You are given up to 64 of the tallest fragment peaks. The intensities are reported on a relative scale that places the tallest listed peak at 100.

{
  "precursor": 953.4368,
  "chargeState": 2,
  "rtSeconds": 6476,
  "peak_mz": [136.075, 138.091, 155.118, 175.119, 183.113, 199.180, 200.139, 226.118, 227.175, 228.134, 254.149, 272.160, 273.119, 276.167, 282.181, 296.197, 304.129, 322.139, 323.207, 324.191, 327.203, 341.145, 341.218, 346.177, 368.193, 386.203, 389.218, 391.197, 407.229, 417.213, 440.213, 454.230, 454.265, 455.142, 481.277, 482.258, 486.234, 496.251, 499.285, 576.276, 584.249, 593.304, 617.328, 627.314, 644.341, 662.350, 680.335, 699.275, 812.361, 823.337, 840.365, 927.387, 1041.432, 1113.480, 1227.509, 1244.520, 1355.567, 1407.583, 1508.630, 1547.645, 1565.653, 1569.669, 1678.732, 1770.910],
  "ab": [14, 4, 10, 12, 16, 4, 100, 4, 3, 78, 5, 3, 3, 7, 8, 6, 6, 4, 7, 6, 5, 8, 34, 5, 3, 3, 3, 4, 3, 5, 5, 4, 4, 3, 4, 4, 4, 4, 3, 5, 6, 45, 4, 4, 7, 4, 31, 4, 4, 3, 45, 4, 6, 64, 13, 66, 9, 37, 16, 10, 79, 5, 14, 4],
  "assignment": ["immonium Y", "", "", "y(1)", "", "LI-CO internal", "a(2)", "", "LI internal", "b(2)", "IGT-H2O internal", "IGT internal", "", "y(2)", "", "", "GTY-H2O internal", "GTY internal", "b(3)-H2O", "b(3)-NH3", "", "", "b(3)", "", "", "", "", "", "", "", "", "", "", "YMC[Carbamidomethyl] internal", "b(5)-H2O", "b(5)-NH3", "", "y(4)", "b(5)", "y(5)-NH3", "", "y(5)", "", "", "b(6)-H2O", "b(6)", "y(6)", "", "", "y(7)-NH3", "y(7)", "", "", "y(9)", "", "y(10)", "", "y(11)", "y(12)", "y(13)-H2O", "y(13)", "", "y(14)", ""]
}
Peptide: NLIGTYMC[Carbamidomethyl]IC[Carbamidomethyl]SPGYTR
Conf.: almost certain
Elemental formula: C81H128N22O25S3
Precursor mass error: +0.4 ppm
Bond coverage: 12 of 15
Neutral mass: 1904.859 Da
Probable co-eluting peptide: IPQDVQWNDIDYMDR (2+, m/z 954.43): 454.230 (b(4)); 584.249 (y(4)); 699.275 (y(5)); 812.361 (y(6)); 927.387 (y(7)); 1041.432 (y(8)); 1227.509 (y(9)); 1355.567 (y(10)); 1569.669 (y(12))

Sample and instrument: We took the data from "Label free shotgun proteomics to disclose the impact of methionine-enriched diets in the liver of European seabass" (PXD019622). The specimen is from Dicentrarchus labrax. Experimental condition: material: liver; time: 85 days of feeding. Cleavage enzyme: trypsin. Spectra were acquired on Q Exactive.